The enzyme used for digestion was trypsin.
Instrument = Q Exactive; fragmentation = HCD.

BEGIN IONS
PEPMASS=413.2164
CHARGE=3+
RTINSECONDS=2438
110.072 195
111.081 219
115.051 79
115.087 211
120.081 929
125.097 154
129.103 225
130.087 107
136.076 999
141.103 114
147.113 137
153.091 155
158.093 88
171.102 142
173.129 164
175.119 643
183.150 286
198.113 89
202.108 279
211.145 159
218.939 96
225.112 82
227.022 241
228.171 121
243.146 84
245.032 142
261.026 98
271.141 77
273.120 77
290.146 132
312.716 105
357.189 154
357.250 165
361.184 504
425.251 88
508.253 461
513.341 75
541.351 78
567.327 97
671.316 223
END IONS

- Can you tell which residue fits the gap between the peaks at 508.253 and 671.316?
  Peak-to-peak difference 163.063; matches tyrosine (Y), residue mass 163.063.

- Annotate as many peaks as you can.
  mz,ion
175.119,y1 +R
290.146,y2 +D
361.184,y3 +A
508.253,y4 +F
671.316,y5 +Y
357.189,b2 +NK(gg)
567.327,b4 +PL
158.093,y1-17
273.120,y2-17
183.150,internal PL-28
211.145,internal PL
120.081,immonium F
136.076,immonium Y

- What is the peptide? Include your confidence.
  NK(gg)PLYFADR (0.99)

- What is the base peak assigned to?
  m/z 136.076, ion immonium Y, the immonium ion of tyrosine.

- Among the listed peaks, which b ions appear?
  b2 and b4.

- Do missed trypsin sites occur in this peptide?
  Missed sites: 0.

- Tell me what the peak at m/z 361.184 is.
  That's y3 at m/z 361.184, in other words the last 3 residues (ADR), charge 1+.